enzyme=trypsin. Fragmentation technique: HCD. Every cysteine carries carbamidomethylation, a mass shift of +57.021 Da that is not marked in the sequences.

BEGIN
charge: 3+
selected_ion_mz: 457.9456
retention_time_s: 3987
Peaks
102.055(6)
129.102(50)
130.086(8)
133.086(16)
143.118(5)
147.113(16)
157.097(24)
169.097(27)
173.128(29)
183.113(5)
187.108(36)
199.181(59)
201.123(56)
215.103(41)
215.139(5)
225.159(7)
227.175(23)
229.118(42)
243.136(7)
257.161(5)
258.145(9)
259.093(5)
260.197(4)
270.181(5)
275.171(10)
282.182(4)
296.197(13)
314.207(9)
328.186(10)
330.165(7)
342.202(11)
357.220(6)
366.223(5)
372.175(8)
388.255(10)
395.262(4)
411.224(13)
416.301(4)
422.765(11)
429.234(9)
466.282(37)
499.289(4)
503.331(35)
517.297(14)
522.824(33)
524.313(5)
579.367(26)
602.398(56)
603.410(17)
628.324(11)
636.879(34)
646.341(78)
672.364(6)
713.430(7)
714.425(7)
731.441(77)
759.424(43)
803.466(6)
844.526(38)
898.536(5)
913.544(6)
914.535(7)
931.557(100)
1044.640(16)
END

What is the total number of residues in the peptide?
It has 12 residues.

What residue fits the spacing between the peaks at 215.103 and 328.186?
Between the peaks lies a gap of 113.083, matching leucine or isoleucine (L/I), for which the residue mass is 113.084.

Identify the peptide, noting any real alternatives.
1. VDLLSLEVSRIK [99%]

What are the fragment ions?
y_1 (147.113), y_2 (260.197), y_3 (416.301), y_4 (503.331), y_5 (602.398), y_6 (731.441), y_6^2 (366.223), y_7 (844.526), y_7^2 (422.765), y_8 (931.557), y_8^2 (466.282), y_9 (1044.640), y_9^2 (522.824), y_10^2 (579.367), y_11^2 (636.879), b_2 (215.103), b_3 (328.186), y_1-18 (129.102), y_1-17 (130.086), y_6-18 (713.430), y_6-18^2 (357.220), y_8-18 (913.544), y_8-17 (914.535), a_2 (187.108), int. LS-28 (173.128), int. LS-18 (183.113), int. LL-28 (199.181), int. LS (201.123), int. LE-28 (215.139), int. LL (227.175), int. DL (229.118), int. LE (243.136), int. LLS-18 (296.197), int. LLS (314.207), int. SLE (330.165), int. DLL (342.202), int. DLLS (429.234), immonium E (102.055)

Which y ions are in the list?
y1, y2, y3, y4, y5, y6, y7, y8, y9, y10 and y11.

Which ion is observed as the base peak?
m/z: 931.557 | Ion: y_8 | Description: the last 8 residues (SLEVSRIK), charge 1+

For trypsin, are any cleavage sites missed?
1 altogether: after R10.